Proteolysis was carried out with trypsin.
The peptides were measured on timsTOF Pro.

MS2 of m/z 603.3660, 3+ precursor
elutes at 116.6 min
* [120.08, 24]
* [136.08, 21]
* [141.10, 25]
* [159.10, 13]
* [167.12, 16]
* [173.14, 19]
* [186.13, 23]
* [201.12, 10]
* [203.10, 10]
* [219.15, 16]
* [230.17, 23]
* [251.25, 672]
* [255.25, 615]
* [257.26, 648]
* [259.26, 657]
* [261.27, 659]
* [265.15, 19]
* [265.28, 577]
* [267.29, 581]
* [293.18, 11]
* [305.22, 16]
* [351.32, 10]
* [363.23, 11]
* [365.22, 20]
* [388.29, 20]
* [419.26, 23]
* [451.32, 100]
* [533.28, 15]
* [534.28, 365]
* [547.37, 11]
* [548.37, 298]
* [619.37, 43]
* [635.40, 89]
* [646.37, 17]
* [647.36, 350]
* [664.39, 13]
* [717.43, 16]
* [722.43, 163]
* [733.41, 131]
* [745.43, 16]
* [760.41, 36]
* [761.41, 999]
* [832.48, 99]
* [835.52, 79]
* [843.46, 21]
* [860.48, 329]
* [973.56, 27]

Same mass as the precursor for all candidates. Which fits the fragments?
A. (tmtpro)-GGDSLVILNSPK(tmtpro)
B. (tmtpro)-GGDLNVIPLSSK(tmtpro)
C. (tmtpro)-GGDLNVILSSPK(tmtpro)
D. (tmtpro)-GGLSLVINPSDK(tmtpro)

It is C, (tmtpro)-GGDLNVILSSPK(tmtpro).

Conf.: 99%
Assigned peaks: [(419.26, "b2"), (451.32, "y1"), (534.28, "b3"), (548.37, "y2"), (619.37, "a4"), (635.40, "y3"), (647.36, "b4"), (722.43, "y4"), (733.41, "a5"), (761.41, "b5"), (832.48, "a6"), (835.52, "y5"), (843.46, "b6-NH3"), (860.48, "b6"), (973.56, "b7")]